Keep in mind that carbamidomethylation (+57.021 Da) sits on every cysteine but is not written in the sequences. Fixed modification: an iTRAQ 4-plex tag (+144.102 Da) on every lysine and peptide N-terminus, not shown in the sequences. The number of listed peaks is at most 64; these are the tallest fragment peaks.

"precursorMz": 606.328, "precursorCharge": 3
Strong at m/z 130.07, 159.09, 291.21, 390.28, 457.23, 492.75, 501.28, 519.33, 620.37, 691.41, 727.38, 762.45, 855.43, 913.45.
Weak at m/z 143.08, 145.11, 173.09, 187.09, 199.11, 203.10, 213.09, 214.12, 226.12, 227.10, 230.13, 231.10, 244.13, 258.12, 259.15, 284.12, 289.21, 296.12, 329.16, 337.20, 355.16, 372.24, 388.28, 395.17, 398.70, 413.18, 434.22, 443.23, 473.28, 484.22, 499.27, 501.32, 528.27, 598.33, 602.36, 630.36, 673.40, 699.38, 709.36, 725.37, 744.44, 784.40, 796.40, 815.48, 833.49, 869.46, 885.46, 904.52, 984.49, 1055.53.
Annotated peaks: y1 +K (291.21), y2 +V (390.28), y3 +E (519.33), y4 +T (620.37), y5 +A (691.41), y6 +A (762.45), y7 +A (833.49), y8 +A (904.52), b1 +N (259.15), b2 +L (372.24), b3 +E (501.28), b4 +P (598.33), b5 +E (727.38), b6 +W (913.45), b7 +A (984.49), b8 +A (1055.53), y3-H2O (501.32), y4-H2O (602.36), y5-H2O (673.40), y5-H2O^2 (337.20), y6-H2O (744.44), y7-H2O (815.48), b5-H2O (709.36), a3 (473.28), a5 (699.38), a6 (885.46), int(AA) (143.08), int(AT) (173.09), int(EP-CO) (199.11), int(TE-CO) (203.10), int(TE-H2O) (213.09), int(AAA) (214.12), int(AAT-H2O) (226.12), int(EP) (227.10), int(WA-CO) (230.13), int(TE) (231.10), int(AAT) (244.13), int(WA) (258.12), int(WAA) (329.16), int(PEW-H2O) (395.17), int(PEW) (413.18), int(PEWA) (484.22), immonium W (159.09), cleaved tag (145.11)
Assignment: NLEPEWAAAATEVK (0.99)
PTMs: only the fixed ones
Backbone bonds with an ion: 13 of 13
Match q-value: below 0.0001
Organism: Mus musculus
Precursor neutral mass: 1815.962 Da

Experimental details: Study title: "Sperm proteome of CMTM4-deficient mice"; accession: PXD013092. Species of origin: Mus musculus. The protease here was trypsin. Tandem mass spectra were obtained on Q Exactive.